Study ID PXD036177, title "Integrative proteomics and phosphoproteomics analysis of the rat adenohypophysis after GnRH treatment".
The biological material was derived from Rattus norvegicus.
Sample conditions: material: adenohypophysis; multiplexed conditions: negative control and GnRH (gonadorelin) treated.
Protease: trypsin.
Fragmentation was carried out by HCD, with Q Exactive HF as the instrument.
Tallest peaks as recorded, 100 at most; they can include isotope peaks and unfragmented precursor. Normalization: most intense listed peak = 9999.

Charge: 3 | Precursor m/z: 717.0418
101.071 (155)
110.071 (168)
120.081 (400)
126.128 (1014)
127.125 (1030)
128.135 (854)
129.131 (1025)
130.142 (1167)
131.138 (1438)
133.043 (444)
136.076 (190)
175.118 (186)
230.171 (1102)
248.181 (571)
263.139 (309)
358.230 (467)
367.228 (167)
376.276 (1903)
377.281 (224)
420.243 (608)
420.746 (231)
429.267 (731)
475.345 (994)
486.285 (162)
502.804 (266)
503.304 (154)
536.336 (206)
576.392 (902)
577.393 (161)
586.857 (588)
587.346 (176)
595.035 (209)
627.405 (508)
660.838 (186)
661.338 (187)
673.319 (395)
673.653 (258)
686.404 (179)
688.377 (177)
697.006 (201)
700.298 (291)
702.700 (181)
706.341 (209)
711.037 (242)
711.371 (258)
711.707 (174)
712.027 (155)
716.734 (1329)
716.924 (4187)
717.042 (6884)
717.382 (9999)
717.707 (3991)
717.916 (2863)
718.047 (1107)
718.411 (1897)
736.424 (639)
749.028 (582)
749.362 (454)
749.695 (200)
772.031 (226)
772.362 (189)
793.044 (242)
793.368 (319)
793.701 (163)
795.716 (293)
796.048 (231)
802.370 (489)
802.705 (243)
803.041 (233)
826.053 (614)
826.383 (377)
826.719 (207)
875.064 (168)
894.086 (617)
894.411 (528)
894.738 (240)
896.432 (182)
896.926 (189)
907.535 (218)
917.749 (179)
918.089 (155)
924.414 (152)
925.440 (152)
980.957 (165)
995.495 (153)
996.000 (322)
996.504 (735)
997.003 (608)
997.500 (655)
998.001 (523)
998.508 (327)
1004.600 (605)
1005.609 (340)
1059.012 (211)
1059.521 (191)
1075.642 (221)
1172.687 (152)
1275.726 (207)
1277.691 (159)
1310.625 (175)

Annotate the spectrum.
ion	m/z
y1+ +K(+229.16)	376.28
y4++ +C(+57.02)FR	420.24
y13++	896.43
b2+ +(+229.16)-AG	358.23
b3+ +Q	486.29
b4+ +T	587.35
b5+ +T	688.38
b8+ +YSG	995.50
b11+ +VTD	1310.63
precursor-H2O+++	711.04
precursor+++	717.04
Imm-Q	101.07
Imm-F	120.08
Imm-C(cam)	133.04
Imm-Y	136.08
intact tag	230.17
reporter ion	126.13
reporter ion	127.13
reporter ion	128.14
reporter ion	129.13
reporter ion	130.14
reporter ion	131.14
y1+ isotope	377.28
y4++ isotope	420.75
precursor-H2O+++ isotope	711.37
precursor-H2O+++ 2nd isotope	711.71
precursor+++ isotope	717.38
y13++ isotope	896.93

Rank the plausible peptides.
(+229.16)-AGQTTYSGVTDC(+57.02)FRK(+229.16) (confident, 99%)

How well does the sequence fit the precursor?
Error in ppm: -0.2 (calculated m/z 717.0419).

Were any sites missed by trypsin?
Yes, 1; the enzyme did not cut after R14.